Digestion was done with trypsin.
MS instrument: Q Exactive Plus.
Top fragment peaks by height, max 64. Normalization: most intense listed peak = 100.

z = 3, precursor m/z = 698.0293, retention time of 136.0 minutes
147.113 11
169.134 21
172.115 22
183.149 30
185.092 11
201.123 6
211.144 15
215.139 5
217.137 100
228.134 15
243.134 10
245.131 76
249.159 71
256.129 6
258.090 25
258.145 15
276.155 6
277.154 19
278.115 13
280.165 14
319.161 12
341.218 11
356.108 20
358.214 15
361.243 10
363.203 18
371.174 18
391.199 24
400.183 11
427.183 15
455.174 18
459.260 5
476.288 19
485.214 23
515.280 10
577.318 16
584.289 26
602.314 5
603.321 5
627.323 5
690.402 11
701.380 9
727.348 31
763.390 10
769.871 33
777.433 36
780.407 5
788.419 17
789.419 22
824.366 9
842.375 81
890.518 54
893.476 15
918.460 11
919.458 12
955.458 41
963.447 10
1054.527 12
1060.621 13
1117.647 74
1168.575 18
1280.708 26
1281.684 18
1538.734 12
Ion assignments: 147.113: y1, 217.137: a2, 245.131: b2, 358.214: b3, 371.174: int. PC[Carbamidomethyl]L, 485.214: int. PC[Carbamidomethyl]LN, 584.289: int. PC[Carbamidomethyl]LNV, 727.348: y8, 769.871: y15^2+, 824.366: y9-18, 842.375: y9, 955.458: y10, 1054.527: y11, 1168.575: y12, 1538.734: y15
Candidate: MILPVPC[Carbamidomethyl]LNVIN[Deamidated]GGSHAGNK
ID confidence: probable, 85%
Mods: carbamidomethylation on C7 and deamidation on N12; Calculated mass: 2091.0605 Da; Error: +2.7 ppm; Backbone bonds with an ion: 9 of 19; Species: Plasmodium berghei; Observed mass: 2091.066 Da